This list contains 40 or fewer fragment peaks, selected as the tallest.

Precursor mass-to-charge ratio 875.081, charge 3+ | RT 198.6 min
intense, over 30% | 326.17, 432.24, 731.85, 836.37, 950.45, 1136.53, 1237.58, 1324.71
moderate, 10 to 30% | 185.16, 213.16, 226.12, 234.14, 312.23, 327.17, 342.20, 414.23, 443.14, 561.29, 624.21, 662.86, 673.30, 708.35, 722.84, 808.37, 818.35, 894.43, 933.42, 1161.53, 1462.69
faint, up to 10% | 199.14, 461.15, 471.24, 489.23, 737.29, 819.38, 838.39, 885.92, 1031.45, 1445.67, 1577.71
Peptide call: IVEESDYPIDPQTWNQFEPTSK [near certain, 99%]
Mods: none
Calculated monoisotopic mass: 2622.2126 Da
Cleavages seen: 15 of 21
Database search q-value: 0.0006
Neutral mass: 2622.221 Da
Residues whose order the peaks leave open: I1-V2, S5-D6, P11-Q12, N15-Q16, P19-T20, S21-K22
Peak identities: a2 = 185.16; b2 = 213.16; int PQ = 226.12; y2 = 234.14; int PID = 326.17; int PQT = 327.17; b3 = 342.20; y4-H2O = 414.23; y4 = 432.24; int EESD = 461.15; b4 = 471.24; int DYPI = 489.23; y5 = 561.29; b6 = 673.30; y6 = 708.35; y12-H2O^2 = 722.84; y12^2 = 731.85; a7 = 808.37; b7-H2O = 818.35; b7 = 836.37; y15-NH3^2 = 885.92; y15^2 = 894.43; b8 = 933.42; y8 = 950.45; y9 = 1136.53; b10 = 1161.53; y10 = 1237.58; y12-NH3 = 1445.67; y12 = 1462.69; y13 = 1577.71

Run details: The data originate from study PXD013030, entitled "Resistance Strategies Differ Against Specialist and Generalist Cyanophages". Recorded for this sample: organism: Synechococcus; treatment: cyanophage infection. Protease for the digest: trypsin. Tandem mass spectra were obtained on Q Exactive by means of HCD fragmentation.